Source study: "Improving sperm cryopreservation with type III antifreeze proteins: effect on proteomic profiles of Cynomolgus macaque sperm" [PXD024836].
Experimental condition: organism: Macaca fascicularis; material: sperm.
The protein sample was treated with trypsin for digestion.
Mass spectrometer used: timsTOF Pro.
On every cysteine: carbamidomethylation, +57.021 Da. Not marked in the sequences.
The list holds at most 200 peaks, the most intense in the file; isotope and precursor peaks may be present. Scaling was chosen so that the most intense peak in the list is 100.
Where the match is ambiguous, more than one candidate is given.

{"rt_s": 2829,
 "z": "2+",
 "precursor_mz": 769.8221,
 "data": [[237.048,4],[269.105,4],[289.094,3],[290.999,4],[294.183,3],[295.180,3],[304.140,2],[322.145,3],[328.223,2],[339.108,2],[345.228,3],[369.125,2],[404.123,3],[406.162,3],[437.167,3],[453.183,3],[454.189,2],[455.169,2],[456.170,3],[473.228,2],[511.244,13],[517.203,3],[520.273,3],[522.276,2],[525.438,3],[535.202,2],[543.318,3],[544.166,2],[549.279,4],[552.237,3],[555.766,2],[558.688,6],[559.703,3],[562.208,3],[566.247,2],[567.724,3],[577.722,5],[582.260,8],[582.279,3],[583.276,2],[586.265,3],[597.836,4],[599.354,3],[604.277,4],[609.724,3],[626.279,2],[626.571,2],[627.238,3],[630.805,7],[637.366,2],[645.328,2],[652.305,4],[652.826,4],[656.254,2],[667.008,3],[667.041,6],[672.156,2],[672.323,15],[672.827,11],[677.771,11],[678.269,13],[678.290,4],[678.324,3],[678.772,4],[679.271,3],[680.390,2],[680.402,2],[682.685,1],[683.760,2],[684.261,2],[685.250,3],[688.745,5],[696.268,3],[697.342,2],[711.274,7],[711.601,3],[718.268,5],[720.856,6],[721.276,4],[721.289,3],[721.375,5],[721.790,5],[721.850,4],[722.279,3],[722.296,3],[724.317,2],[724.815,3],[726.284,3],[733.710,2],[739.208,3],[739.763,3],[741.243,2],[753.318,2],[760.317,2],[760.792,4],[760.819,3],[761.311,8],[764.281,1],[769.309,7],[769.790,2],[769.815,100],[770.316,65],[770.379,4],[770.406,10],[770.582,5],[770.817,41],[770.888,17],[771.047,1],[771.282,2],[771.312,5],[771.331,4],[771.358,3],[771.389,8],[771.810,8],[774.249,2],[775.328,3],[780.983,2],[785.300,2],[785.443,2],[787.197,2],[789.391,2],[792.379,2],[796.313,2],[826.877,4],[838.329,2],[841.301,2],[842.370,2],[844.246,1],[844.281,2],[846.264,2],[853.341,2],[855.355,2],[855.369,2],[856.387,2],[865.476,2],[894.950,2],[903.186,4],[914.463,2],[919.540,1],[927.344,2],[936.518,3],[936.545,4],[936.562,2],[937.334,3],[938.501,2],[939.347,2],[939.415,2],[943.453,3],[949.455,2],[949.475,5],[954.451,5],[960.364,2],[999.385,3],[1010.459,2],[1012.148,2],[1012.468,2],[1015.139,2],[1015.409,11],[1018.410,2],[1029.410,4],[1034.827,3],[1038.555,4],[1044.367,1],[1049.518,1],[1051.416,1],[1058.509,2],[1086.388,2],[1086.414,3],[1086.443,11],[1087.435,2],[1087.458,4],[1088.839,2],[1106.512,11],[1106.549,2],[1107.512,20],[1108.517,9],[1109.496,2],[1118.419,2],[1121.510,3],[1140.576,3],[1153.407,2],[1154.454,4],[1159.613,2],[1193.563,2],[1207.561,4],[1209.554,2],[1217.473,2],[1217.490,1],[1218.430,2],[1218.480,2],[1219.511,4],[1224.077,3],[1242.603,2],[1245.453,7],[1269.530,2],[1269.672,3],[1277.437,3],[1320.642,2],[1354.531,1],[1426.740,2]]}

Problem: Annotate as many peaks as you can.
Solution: 294.183 = y2 +FK, 582.279 = y4 +CQ, 855.369 = y6 +CL, 1015.409 = y7 +C, 1086.443 = y8 +A, 1217.490 = y9 +M, 1354.531 = y10 +H, 677.771 = y10^2+, 721.289 = y11^2+ +S, 322.145 = b3 +PSH, 453.183 = b4 +M, 844.281 = b7 +ACC, 1245.453 = b10 +LCQ, 678.324 = y5-NH3, 535.202 = y8-NH3^2+, 304.140 = b3-H2O, 939.347 = b8-H2O, 760.819 = precursor-H2O^2+, 761.311 = precursor-NH3^2+, 769.815 = precursor^2+, 454.189 = b4 isotope, 678.269 = y10^2+ isotope, 678.772 = y10^2+ 2nd isotope, 679.271 = y10^2+ 3rd isotope, 721.790 = y11^2+ isotope, 722.296 = y11^2+ 2nd isotope, 770.316 = precursor^2+ isotope

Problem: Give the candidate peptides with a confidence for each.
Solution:
1. PSHMACCLCQFK	0.90

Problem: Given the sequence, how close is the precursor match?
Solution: Calculation gives m/z 769.8222, hence an error of -0.1 ppm.

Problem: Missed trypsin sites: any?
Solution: Count: 0.

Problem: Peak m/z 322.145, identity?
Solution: That peak, m/z 322.145, is b3: the first 3 residues (PSH), charge 1+.